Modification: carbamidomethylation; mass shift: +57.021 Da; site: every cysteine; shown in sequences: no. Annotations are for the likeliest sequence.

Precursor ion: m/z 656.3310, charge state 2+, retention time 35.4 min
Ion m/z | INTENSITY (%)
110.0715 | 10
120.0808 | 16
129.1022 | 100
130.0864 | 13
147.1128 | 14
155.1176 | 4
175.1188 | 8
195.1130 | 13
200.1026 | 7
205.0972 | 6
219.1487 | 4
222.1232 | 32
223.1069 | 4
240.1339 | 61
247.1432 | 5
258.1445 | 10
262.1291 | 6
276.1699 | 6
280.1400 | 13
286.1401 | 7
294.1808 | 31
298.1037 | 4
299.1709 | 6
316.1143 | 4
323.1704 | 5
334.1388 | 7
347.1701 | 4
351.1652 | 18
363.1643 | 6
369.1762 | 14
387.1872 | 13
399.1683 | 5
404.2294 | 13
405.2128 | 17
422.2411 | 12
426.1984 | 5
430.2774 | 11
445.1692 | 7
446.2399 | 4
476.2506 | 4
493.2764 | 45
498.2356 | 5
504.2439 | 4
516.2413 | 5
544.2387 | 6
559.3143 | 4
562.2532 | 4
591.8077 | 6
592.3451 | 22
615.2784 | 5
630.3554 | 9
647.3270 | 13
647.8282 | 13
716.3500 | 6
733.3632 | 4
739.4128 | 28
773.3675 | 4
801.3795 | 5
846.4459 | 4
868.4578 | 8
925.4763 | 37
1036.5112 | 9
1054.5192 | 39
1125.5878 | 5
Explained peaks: 120.0808 -> Imm-F | 129.1022 -> y1-H2O+ | 130.0864 -> y1-NH3+ | 147.1128 -> y1+ | 200.1026 -> int(AQ) | 219.1487 -> int(FV-CO) | 240.1339 -> b2-H2O+ | 247.1432 -> int(FV) | 258.1445 -> b2+ | 276.1699 -> y2-H2O+ | 294.1808 -> y2+ | 298.1037 -> int(EGE-H2O) | 299.1709 -> int(VAQ) | 316.1143 -> int(EGE) | 334.1388 -> int(GEF) | 347.1701 -> int(AQF) | 369.1762 -> b3-H2O+ | 387.1872 -> b3+ | 404.2294 -> y3-H2O+ | 405.2128 -> y3-NH3+ | 422.2411 -> y3+ | 426.1984 -> b4-H2O+ | 446.2399 -> int(FVAQ) | 476.2506 -> y4-NH3+ | 493.2764 -> y4+ | 591.8077 -> y10++ | 592.3451 -> y5+ | 647.3270 -> prec-H2O++ | 647.8282 -> prec-H2O++ 13C | 739.4128 -> y6+ | 801.3795 -> b7-H2O+ | 868.4578 -> y7+ | 925.4763 -> y8+ | 1036.5112 -> y9-H2O+ | 1054.5192 -> y9+
Shortlist:
  EKEGEFVAQFK: very high, 99%
Modifications: none; Theoretical neutral mass: 1310.6507 Da; Explained intensity: 73%; Bonds covered: 10 of 10; From protein: Proliferation-associated protein 2G4 (PA2G4, Q9UQ80); Protein positions: 310-320; Neutral mass: 1310.647 Da; Stretches of unproven order: none

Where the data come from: Material from Homo sapiens was analysed. Dissociation method: HCD.